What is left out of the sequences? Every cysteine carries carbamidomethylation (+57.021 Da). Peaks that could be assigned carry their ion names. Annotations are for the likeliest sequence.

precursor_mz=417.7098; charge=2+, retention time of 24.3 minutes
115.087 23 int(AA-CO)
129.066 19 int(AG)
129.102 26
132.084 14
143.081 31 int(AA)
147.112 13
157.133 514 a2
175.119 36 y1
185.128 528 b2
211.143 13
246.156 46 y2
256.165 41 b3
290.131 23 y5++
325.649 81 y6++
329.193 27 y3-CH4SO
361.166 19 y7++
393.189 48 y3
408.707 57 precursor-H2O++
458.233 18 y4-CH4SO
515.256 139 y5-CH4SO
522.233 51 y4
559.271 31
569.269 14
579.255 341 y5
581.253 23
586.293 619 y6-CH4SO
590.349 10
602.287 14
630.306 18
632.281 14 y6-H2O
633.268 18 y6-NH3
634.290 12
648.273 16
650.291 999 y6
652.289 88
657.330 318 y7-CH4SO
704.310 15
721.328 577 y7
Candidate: IAAGEM[Oxidation]AR (confidence 99%)
Chemical formula: C33H59N11O12S
Calculated mass: 833.4065 Da
Explained intensity: 94%
Backbone bonds with an ion: 7 of 7
Neutral mass: 833.405 Da

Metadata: The sample was sourced from Homo sapiens. Digest: trypsin. Fragmentation method: HCD.